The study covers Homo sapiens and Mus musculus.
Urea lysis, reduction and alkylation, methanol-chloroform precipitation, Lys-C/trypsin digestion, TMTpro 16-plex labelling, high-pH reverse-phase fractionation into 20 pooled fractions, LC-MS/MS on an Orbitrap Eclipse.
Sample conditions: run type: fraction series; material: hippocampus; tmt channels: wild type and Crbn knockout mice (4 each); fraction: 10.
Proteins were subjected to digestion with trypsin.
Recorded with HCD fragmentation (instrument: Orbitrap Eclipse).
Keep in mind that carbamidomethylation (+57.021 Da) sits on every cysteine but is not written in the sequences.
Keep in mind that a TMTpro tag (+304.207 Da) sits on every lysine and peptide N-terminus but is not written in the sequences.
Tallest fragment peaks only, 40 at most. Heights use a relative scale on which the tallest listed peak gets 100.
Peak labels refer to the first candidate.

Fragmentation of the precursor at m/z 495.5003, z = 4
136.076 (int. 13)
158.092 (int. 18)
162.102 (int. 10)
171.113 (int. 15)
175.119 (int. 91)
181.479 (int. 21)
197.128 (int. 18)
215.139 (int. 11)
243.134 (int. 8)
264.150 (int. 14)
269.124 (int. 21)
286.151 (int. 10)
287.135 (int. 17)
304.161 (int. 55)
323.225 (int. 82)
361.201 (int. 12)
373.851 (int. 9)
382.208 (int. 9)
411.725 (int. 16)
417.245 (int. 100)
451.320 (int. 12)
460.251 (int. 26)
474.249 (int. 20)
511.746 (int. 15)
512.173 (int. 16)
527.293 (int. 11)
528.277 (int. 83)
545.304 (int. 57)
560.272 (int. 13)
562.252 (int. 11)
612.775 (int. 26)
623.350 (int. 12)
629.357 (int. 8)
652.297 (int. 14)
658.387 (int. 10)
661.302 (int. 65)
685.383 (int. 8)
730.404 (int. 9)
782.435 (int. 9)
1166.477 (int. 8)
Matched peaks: 136.076 is imm Y, 158.092 is y1-NH3, 175.119 is y1, 215.139 is internal-LE-CO, 243.134 is internal-LE, 264.150 is y4-H2O 2+, 286.151 is y2-H2O, 287.135 is y2-NH3, 304.161 is y2, 417.245 is y3, 474.249 is b6 2+, 527.293 is y4-H2O, 528.277 is y4-NH3, 545.304 is y4, 560.272 is b8 2+, 629.357 is b4-H2O, 652.297 is b10-H2O 2+, 658.387 is y5, 661.302 is b10 2+
Sequence: PTGSYHGDSDLQLER
Assignment confidence: 0.99
Calculated mass: 1977.9717 Da; Error: +0.2 ppm; Bonds covered: 7 of 14; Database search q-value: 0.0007; Measured neutral mass: 1977.972 Da; Cleavage: one end was not made by the enzyme